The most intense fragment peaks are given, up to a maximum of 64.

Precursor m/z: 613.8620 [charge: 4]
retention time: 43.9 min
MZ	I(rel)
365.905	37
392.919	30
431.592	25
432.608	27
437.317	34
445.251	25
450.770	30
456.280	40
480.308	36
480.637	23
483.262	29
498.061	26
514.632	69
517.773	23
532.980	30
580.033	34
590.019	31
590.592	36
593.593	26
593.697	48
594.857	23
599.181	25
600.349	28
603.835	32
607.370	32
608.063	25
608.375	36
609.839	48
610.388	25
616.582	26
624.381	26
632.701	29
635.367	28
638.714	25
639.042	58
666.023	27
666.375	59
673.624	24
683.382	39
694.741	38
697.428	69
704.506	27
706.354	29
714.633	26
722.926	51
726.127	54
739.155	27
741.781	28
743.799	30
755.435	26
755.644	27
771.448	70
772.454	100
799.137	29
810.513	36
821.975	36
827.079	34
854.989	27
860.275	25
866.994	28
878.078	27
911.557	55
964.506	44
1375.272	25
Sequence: LAKPLSSLTPLILAAKEAMKSNR
Estimated probability: 90%
Molecular formula: C109H194N30O31S
Calculated monoisotopic mass: 2451.4247 Da
Precursor mass error: -2.4 ppm
Intensity explained: 27%
Cleavages seen: 9 of 22
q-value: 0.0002
From protein: Serine/threonine-protein kinase PAK 2 (Pak2, Q8CIN4)
Species: Mus musculus
Residues whose order the peaks leave open: L1-S6, L13-A14, A15-E17, A18-R23
Fragment ions: 456.280 b9++ | 514.632 y14+++ | 517.773 y9++ | 609.839 y11++ | 610.388 b6 | 666.375 y12++ | 697.428 b7 | 706.354 y6 | 722.926 y13++ | 771.448 y14++ | 810.513 b8 | 821.975 y15++ | 911.557 b9

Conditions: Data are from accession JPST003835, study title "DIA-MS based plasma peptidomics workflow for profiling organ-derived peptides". Taxonomy: Mus musculus. Conditions of this sample: material: liver; extract: endogenous peptide extract. Protease: none. The measurements were made on timsTOF HT.